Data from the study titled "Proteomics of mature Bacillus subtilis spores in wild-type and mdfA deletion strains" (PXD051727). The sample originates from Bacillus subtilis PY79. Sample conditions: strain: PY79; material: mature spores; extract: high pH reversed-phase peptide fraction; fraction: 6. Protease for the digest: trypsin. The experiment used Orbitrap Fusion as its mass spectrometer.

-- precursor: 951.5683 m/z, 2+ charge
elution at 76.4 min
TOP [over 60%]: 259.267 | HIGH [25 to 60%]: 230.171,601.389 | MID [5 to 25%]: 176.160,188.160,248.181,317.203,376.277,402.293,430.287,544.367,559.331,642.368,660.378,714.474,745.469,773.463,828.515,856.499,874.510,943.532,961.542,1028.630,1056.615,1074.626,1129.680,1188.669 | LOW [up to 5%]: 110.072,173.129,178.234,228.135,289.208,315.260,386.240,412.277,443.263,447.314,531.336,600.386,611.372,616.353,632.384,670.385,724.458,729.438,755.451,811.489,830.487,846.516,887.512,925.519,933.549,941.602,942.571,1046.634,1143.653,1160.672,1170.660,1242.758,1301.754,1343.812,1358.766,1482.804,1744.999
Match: (+229.16)-SIETLTSINIGPAK(+229.16)
Match probability: 0.99
Mods: a TMT 6/10/11-plex tag on the N-terminus and a TMT 6/10/11-plex tag on K14 | Formula: C79[13C]8H150N18[15N]2O26 | Calculated mass: 1901.1239 Da | Backbone bonds with an ion: 13 of 13 | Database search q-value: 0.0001 | Organism: Bacillus subtilis | Residues the ladder does not order: none
Ion assignments: 228.135 = IN internal, 230.171 = whole tag, 289.208 = a1, 317.203 = b1, 376.277 = y1, 402.293 = a2, 412.277 = b2-H2O, 430.287 = b2, 447.314 = y2, 531.336 = a3, 544.367 = y3, 559.331 = b3, 601.389 = y4, 632.384 = a4, 642.368 = b4-H2O, 660.378 = b4, 714.474 = y5, 745.469 = a5, 755.451 = b5-H2O, 773.463 = b5, 811.489 = y6-NH3, 828.515 = y6, 846.516 = a6, 856.499 = b6-H2O, 874.510 = b6, 933.549 = a7, 941.602 = y7, 942.571 = precursor-H2O++, 943.532 = b7-H2O, 961.542 = b7, 1028.630 = y8, 1046.634 = a8, 1056.615 = b8-H2O, 1074.626 = b8, 1129.680 = y9, 1160.672 = a9, 1170.660 = b9-H2O, 1188.669 = b9, 1242.758 = y10, 1301.754 = b10, 1343.812 = y11, 1358.766 = b11